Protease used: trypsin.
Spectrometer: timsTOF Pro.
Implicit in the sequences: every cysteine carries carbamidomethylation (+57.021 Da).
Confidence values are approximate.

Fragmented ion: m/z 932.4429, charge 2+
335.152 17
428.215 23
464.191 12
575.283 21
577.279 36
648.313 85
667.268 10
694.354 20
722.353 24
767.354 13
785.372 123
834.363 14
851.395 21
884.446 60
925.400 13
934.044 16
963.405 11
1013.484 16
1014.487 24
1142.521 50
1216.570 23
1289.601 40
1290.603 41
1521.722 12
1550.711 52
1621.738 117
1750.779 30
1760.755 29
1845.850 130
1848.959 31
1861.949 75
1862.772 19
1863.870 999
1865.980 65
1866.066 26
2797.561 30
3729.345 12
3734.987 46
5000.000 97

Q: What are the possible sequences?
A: IEANFFEEVHALECR
Match probability: 0.99

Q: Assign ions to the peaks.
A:
mz,ion
335.15,y2
428.22,b4
464.19,y3
575.28,b5
577.28,y4
648.31,y5
694.35,a6
722.35,b6
767.35,y6-H2O
785.37,y6
834.36,b7-NH3
851.40,b7
884.45,y7
963.41,b8-NH3
1013.48,y8
1142.52,y9
1216.57,b10
1289.60,y10
1290.60,y10 isotope
1550.71,y12
1621.74,y13
1750.78,y14
1863.87,p

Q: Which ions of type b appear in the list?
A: b4, b5, b6, b7 and b10.

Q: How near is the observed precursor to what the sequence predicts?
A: Since the calculated m/z is 932.4383, the error works out to +4.9 ppm.

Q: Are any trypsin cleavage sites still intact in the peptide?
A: No missed sites.

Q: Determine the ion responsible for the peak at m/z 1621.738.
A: m/z 1621.738 is due to y13, that is, the last 13 residues (ANFFEEVHALECR), charge 1+.